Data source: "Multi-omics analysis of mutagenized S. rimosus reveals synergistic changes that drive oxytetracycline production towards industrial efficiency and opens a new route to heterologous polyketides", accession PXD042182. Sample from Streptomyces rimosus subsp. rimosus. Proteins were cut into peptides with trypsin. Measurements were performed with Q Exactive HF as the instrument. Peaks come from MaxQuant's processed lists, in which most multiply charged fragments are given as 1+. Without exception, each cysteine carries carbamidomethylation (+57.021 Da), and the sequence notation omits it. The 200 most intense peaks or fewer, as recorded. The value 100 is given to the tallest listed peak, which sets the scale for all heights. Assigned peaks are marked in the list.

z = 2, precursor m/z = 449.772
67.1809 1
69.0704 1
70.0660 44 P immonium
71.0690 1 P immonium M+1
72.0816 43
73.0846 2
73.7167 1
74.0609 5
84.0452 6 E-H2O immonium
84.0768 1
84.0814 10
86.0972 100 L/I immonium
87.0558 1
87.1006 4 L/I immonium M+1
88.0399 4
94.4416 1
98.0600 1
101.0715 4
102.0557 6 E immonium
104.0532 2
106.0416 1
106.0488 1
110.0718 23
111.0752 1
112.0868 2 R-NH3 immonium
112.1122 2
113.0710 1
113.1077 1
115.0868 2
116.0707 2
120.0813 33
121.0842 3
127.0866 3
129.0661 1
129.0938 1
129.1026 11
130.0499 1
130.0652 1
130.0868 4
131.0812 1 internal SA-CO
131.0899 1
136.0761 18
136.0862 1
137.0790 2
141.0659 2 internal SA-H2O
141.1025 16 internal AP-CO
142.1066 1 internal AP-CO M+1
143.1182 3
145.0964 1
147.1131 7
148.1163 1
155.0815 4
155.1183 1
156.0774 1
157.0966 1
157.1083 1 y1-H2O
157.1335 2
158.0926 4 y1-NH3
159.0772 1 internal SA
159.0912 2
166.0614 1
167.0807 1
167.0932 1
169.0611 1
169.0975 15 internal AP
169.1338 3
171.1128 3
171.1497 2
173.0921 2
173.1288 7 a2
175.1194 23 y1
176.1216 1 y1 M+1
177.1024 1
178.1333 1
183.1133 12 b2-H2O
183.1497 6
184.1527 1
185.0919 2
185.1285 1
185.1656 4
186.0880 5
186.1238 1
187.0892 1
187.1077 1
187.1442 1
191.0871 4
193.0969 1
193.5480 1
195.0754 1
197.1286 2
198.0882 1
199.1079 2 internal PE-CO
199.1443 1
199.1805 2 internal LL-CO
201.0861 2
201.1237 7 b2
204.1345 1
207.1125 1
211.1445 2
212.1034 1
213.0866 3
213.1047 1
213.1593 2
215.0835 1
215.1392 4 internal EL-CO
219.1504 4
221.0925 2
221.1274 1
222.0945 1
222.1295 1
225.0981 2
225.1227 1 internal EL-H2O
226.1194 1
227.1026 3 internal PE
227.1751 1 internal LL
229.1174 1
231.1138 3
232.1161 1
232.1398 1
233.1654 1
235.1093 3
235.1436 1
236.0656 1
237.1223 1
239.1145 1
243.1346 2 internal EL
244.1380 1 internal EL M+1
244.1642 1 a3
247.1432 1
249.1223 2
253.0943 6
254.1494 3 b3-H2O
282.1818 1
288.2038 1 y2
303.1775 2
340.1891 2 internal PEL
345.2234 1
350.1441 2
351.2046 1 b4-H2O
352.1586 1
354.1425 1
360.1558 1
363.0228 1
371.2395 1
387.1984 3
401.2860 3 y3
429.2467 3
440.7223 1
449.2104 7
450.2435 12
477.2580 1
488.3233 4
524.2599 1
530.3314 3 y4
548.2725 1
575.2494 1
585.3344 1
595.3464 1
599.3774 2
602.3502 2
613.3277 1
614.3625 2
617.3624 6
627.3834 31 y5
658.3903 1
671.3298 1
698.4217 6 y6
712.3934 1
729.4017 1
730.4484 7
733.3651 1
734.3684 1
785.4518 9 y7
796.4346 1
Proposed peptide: LSAPELLR
Certainty: uncertain
Other contenders: ISAPELIR - uncertain
I/L variants: identical fragment masses.
Precursor neutral mass: 897.529 Da